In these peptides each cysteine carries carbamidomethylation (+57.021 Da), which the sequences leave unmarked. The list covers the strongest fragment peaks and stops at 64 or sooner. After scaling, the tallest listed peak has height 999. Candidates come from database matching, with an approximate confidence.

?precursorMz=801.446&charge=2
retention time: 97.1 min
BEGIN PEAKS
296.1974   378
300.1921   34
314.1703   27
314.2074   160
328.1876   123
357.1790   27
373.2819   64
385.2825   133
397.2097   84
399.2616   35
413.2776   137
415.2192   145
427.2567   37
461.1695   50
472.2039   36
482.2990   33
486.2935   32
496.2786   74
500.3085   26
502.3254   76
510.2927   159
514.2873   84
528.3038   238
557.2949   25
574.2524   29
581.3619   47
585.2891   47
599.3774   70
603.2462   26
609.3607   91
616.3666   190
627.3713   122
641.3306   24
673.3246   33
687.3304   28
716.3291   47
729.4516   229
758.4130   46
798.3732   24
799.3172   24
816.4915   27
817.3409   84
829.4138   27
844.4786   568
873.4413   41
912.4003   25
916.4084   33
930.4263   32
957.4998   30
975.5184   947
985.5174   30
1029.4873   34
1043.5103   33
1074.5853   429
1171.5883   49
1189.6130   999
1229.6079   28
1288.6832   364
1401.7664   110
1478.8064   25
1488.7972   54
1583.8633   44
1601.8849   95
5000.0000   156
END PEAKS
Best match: LSLVDVMDLNELLK
ID confidence: 0.99
Competing matches: none found
Calculated mass: 1600.8746 Da
Intensity explained: 83%
Stretches of unproven order: L12-K14
Peak annotations:
BEGIN PEAKS
296.1974   378 "b3-18"
300.1921   34 "int. SLV"
314.1703   27 "int. VDV"
314.2074   160 "b3"
328.1876   123 "int. LVD"
357.1790   27 "int. LNE"
373.2819   64 "y3"
385.2825   133 "a4"
397.2097   84 "unknown"
399.2616   35 "unknown"
413.2776   137 "b4"
415.2192   145 "int. SLVD"
427.2567   37 "int. LVDV"
461.1695   50 "int. DVMD"
472.2039   36 "int. DLNE"
482.2990   33 "unknown"
486.2935   32 "unknown"
496.2786   74 "unknown"
500.3085   26 "a5"
502.3254   76 "y4"
510.2927   159 "b5-18"
514.2873   84 "unknown"
528.3038   238 "b5"
557.2949   25 "unknown"
574.2524   29 "unknown"
581.3619   47 "unknown"
585.2891   47 "unknown"
599.3774   70 "a6"
603.2462   26 "unknown"
609.3607   91 "b6-18"
616.3666   190 "y5"
627.3713   122 "b6"
641.3306   24 "unknown"
673.3246   33 "unknown"
687.3304   28 "unknown"
716.3291   47 "unknown"
729.4516   229 "y6"
758.4130   46 "b7"
798.3732   24 "unknown"
799.3172   24 "unknown"
816.4915   27 "unknown"
817.3409   84 "unknown"
829.4138   27 "unknown"
844.4786   568 "y7"
873.4413   41 "b8"
912.4003   25 "unknown"
916.4084   33 "unknown"
930.4263   32 "unknown"
957.4998   30 "y8-18"
975.5184   947 "y8"
985.5174   30 "unknown"
1029.4873   34 "unknown"
1043.5103   33 "unknown"
1074.5853   429 "y9"
1171.5883   49 "unknown"
1189.6130   999 "y10"
1229.6079   28 "b11"
1288.6832   364 "y11"
1401.7664   110 "y12"
1478.8064   25 "unknown"
1488.7972   54 "y13"
1583.8633   44 "unknown"
1601.8849   95 "precursor"
5000.0000   156 "unknown"
END PEAKS

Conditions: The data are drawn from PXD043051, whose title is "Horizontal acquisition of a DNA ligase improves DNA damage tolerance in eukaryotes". Taxonomy: Adineta vaga. Experimental condition: material: whole animal soluble protein extract. Digestion protease: trypsin. The measurements were made on timsTOF Pro.